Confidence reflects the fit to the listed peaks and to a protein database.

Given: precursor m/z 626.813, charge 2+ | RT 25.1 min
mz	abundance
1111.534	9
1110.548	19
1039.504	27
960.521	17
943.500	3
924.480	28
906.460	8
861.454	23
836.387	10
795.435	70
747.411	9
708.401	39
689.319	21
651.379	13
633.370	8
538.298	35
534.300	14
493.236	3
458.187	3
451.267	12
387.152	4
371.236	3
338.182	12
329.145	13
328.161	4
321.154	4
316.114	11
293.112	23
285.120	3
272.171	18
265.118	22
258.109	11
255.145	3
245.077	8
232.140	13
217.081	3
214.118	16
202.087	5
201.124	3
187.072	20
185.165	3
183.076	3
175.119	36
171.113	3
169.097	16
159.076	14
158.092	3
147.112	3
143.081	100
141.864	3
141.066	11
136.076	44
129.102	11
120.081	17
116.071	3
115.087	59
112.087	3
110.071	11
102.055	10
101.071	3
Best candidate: AAADESGLSLYR
Confidence in the match: 0.99
Monoisotopic mass: 1251.6095 Da
Share of listed intensity explained: 69%
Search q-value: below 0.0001
Order taken from the database: none
Labelled peaks:
  102.055 imm E
  112.087 imm R-NH3
  115.087 a2
  136.076 imm Y
  143.081 b2
  158.092 y1-NH3
  159.076 internal AD-CO
  171.113 internal GL
  175.119 y1
  187.072 internal AD
  201.124 internal LS
  214.118 b3
  217.081 internal ES
  245.077 internal DE
  258.109 internal AAD
  316.114 internal ADE
  321.154 y2-NH3
  329.145 b4
  338.182 y2
  387.152 internal AADE
  451.267 y3
  458.187 b5
  538.298 y4
  633.370 y5-H2O
  651.379 y5
  708.401 y6
  795.435 y7
  906.460 y8-H2O
  924.480 y8
  1039.504 y9
  1110.548 y10

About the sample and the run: The protease used was trypsin. Source instrument: Q Exactive.